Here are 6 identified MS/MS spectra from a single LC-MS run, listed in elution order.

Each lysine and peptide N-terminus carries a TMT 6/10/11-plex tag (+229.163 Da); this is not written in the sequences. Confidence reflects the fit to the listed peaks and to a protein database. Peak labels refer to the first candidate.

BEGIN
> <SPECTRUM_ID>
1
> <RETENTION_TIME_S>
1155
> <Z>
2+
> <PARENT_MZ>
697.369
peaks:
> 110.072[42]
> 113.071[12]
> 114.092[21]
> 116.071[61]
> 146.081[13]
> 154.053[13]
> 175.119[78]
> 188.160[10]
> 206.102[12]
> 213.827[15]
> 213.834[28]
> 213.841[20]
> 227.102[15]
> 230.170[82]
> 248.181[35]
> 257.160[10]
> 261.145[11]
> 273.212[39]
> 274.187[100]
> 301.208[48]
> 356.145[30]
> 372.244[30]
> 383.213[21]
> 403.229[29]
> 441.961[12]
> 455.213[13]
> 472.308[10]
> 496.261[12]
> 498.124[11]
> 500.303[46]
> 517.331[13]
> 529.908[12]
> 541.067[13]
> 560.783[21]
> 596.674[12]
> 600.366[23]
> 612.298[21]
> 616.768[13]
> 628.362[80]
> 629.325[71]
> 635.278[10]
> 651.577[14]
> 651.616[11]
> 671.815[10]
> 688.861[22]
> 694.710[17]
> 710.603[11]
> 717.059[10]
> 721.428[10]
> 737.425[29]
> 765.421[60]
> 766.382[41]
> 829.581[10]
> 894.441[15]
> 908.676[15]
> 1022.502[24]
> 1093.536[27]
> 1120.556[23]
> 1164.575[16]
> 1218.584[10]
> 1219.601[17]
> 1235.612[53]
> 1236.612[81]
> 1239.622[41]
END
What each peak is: 175.119 (y1 +R), 274.187 (y2 +V), 403.229 (y3 +E), 629.325 (y5 +PE), 766.382 (y6 +H), 894.441 (y7 +Q), 1022.502 (y8 +Q), 1093.536 (y9 +A), 301.208 (b1 +A), 372.244 (b2 +A), 500.303 (b3 +Q), 628.362 (b4 +Q), 765.421 (b5 +H), 383.213 (b5++), 496.261 (b7++ +PE), 1120.556 (b8 +E), 560.783 (b8++), 257.160 (y2-NH3), 612.298 (y5-NH3), 273.212 (a1), 472.308 (a3), 600.366 (a4), 737.425 (a5), 688.861 (prec-NH3++), 227.102 (int PE), 356.145 (int PEE), 455.213 (int PEEV), 110.072 (imm(H)), 230.170 (cleaved tag)
Assignment: AAQQHPEEVR
Match probability: 99%
Competing matches: -

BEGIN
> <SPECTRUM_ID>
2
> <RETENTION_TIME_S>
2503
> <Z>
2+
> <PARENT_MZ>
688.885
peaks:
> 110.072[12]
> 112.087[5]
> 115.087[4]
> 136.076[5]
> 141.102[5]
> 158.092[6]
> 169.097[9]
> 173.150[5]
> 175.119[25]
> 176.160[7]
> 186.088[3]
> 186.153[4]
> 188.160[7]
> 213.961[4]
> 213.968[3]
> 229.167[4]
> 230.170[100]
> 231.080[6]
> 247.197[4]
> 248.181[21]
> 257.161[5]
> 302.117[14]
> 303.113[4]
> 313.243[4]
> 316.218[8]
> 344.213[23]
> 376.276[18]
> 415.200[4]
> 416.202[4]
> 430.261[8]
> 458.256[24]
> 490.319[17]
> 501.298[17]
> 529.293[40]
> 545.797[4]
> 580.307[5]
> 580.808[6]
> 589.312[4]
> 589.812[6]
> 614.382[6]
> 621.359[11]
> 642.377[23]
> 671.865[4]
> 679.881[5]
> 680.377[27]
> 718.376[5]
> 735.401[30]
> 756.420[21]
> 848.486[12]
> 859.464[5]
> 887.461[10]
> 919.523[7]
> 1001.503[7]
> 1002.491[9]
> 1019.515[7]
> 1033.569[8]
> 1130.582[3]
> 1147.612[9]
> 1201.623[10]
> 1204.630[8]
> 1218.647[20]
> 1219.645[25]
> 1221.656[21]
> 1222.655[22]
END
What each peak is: 376.276 (y1 +K), 490.319 (y2 +N), 621.359 (y3 +M), 735.401 (y4 +N), 848.486 (y5 +I), 919.523 (y6 +A), 1033.569 (y7 +N), 344.213 (b1 +N), 458.256 (b2 +N), 529.293 (b3 +A), 642.377 (b4 +I), 756.420 (b5 +N), 887.461 (b6 +M), 1001.503 (b7 +N), 718.376 (y4-NH3), 316.218 (a1), 430.261 (a2), 501.298 (a3), 614.382 (a4), 859.464 (a6), 679.881 (prec-H2O++), 680.377 (prec-NH3++), 158.092 (int NA-CO), 186.088 (int NA), 230.170 (cleaved tag), 1002.491 (b7 13C)
Assignment: NNAINMNK
Match probability: 99%
Competing matches: -

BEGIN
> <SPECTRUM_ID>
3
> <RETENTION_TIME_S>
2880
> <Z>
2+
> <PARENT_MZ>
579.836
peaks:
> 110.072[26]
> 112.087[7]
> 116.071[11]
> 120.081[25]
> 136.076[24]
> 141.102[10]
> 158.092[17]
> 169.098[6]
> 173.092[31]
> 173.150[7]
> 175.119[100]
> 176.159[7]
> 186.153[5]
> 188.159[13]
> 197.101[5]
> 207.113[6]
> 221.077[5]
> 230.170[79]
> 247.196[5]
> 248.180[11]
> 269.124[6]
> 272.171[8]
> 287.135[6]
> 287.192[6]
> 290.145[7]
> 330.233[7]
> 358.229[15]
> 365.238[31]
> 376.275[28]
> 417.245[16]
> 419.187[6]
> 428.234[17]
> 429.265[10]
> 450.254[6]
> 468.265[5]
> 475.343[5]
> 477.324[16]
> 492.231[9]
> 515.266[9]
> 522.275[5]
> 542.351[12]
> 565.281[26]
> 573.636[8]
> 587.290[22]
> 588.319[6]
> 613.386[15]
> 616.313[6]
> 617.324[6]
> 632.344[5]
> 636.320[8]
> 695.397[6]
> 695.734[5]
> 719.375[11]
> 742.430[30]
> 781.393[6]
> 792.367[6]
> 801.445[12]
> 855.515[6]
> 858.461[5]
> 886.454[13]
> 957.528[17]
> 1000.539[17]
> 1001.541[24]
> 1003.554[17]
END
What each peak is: 175.119 (y1 +R), 417.245 (y3 +LE), 617.324 (y5 +AE), 801.445 (y7 +AI), 358.229 (b1 +Q), 429.265 (b2 +A), 542.351 (b3 +I), 613.386 (b4 +A), 742.430 (b5 +E), 855.515 (b6 +L), 158.092 (y1-NH3), 287.135 (y2-NH3), 330.233 (a1), 112.087 (imm(R-NH3)), 230.170 (cleaved tag)
Assignment: QAIAELER
Match probability: 99%
Competing matches: -

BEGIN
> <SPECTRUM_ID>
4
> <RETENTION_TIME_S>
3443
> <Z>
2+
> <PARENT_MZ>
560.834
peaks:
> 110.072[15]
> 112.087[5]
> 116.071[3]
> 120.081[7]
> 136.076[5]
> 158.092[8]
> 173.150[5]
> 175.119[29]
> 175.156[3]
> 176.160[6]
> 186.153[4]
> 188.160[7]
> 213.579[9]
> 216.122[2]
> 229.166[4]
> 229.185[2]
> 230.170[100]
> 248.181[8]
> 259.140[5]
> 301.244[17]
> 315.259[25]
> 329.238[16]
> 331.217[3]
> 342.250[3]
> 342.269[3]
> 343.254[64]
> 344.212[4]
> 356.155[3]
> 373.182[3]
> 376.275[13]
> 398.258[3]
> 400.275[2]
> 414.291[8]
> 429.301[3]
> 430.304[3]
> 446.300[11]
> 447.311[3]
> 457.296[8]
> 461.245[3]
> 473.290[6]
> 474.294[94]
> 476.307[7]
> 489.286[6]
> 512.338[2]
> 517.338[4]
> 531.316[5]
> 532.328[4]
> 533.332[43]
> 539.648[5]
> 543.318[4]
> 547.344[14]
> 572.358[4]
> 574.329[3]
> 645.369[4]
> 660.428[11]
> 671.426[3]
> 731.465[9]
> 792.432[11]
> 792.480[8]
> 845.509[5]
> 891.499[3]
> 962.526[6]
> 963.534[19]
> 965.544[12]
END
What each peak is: 175.119 (y1 +R), 461.245 (y4 +ANT), 574.329 (y5 +L), 645.369 (y6 +A), 792.432 (y7 +F), 329.238 (b1 +V), 476.307 (b2 +F), 547.344 (b3 +A), 660.428 (b4 +L), 731.465 (b5 +A), 845.509 (b6 +N), 158.092 (y1-NH3), 259.140 (y2-NH3), 373.182 (y3-NH3), 301.244 (a1), 112.087 (imm(R-NH3)), 120.081 (imm(F)), 230.170 (cleaved tag)
Assignment: VFALANTR
Match probability: 99%
Competing matches: -

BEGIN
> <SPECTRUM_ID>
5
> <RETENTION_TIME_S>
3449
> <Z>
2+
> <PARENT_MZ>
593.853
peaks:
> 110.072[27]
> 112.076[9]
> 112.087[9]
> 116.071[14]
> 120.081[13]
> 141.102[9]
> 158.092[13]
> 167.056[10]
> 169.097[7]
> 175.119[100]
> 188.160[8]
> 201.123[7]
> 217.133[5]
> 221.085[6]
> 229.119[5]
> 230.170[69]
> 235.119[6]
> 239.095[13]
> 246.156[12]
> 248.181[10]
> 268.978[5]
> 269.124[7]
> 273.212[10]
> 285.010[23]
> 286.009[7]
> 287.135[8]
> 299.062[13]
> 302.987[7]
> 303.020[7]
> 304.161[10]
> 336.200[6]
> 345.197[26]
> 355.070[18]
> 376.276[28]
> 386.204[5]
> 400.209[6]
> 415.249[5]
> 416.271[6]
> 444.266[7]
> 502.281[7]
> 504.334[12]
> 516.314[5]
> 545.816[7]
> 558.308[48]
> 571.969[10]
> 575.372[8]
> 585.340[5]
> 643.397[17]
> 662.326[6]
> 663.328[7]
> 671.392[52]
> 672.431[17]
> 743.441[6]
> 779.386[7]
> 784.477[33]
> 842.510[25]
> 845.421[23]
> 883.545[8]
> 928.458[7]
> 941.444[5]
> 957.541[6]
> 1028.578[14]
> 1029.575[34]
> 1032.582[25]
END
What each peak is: 175.119 (y1 +R), 304.161 (y2 +E), 516.314 (y4 +LV), 743.441 (y6 +NI), 842.510 (y7 +V), 345.197 (b1 +D), 444.266 (b2 +V), 558.308 (b3 +N), 671.392 (b4 +I), 784.477 (b5 +L), 883.545 (b6 +V), 158.092 (y1-NH3), 287.135 (y2-NH3), 386.204 (y3-NH3), 416.271 (a2), 643.397 (a4), 585.340 (prec-NH3++), 112.087 (imm(R-NH3)), 230.170 (cleaved tag)
Assignment: DVNILVER
Match probability: 99%
Competing matches: -

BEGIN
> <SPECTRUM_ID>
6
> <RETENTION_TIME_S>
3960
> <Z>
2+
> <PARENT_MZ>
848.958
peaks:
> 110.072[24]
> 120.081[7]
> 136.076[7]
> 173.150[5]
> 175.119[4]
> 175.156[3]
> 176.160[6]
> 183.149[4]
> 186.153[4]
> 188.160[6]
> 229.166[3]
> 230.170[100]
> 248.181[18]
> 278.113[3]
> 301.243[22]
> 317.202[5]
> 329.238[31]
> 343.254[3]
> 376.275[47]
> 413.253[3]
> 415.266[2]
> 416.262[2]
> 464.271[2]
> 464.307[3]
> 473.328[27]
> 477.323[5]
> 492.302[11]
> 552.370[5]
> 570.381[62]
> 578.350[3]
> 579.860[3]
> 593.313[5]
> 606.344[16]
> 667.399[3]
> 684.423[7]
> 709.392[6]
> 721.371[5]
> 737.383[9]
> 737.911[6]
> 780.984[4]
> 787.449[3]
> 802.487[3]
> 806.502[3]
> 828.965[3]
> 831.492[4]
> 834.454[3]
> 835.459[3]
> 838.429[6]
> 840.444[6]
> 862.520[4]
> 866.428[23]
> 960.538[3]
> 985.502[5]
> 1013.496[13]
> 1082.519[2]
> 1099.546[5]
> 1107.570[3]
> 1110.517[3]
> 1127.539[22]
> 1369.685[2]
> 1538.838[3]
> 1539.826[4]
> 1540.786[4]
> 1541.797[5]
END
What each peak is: 376.275 (y1 +K), 473.328 (y2 +P), 570.381 (y3 +P), 684.423 (y4 +N), 831.492 (y5 +F), 960.538 (y6 +E), 329.238 (b1 +V), 492.302 (b2 +Y), 606.344 (b3 +N), 737.383 (b4 +M), 866.428 (b5 +E), 1013.496 (b6 +F), 1127.539 (b7 +N), 552.370 (y3-H2O), 667.399 (y4-NH3), 1110.517 (b7-NH3), 301.243 (a1), 464.307 (a2), 578.350 (a3), 709.392 (a4), 838.429 (a5), 985.502 (a6), 1099.546 (a7), 840.444 (prec-NH3++), 278.113 (int YN), 120.081 (imm(F)), 136.076 (imm(Y)), 230.170 (cleaved tag)
Assignment: VYNMEFNPPK
Match probability: 99%
Competing matches: -

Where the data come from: Sample from Equus caballus. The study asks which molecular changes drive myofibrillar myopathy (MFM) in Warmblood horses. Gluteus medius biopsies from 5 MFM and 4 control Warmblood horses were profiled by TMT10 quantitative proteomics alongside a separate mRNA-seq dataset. The sample: strain: Warmblood; material: gluteus medius muscle; mixed groups: myofibrillar myopathy and control horses in one TMT10 set; extract: RIPA buffer protein extract, tryptic peptides. Proteolytic enzyme: trypsin. The instrument used was Q Exactive HF.